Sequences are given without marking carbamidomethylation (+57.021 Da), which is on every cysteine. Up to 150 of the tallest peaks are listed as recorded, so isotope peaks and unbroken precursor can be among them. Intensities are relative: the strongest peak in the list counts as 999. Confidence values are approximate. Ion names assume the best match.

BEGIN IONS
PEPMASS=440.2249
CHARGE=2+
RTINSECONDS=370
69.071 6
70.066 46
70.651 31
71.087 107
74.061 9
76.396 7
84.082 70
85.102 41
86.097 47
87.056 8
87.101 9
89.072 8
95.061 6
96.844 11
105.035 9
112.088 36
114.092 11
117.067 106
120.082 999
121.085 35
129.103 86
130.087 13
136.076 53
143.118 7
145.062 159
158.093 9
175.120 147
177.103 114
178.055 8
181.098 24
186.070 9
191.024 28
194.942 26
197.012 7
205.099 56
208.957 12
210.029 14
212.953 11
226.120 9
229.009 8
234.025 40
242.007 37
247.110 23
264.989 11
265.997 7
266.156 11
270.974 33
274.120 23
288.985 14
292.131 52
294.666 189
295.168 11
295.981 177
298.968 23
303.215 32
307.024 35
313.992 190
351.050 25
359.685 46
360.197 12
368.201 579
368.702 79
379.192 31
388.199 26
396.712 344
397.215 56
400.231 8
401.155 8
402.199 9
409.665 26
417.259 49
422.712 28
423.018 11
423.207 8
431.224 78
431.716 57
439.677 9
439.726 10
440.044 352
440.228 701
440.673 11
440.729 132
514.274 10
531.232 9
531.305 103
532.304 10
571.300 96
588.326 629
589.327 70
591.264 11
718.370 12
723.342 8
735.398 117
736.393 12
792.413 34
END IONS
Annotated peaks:
175.120,y1
303.215,y2
417.259,y3
531.305,y4
266.156,y4²⁺
588.326,y5
294.666,y5²⁺
735.398,y6
368.201,y6²⁺
792.413,y7
396.712,y7²⁺
145.062,b2
292.131,b3
158.093,y1-NH3
400.231,y3-NH3
514.274,y4-NH3
571.300,y5-NH3
718.370,y6-NH3
359.685,y6-NH3²⁺
388.199,y7-NH3²⁺
274.120,b3-H2O
117.067,a2
431.224,p-H2O²⁺
431.716,p-NH3²⁺
440.228,p²⁺
177.103,internal-GF-CO
205.099,internal-GF
84.082,K-NH3 immonium
87.056,N immonium
112.088,R-NH3 immonium
120.082,F immonium
121.085,F immonium M+1
295.168,y5²⁺ M+1
368.702,y6²⁺ M+1
397.215,y7²⁺ M+1
440.729,p²⁺ M+1
532.304,y4 M+1
589.327,y5 M+1
Call: SGFGNNKR (prob. 99%)
Molecular formula: C36H58N14O12; Error: -0.7 ppm; Explained intensity: 74%; Bonds covered: 7 of 7; Order taken from the database: none

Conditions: Cleaved with trypsin. Acquired on Q Exactive.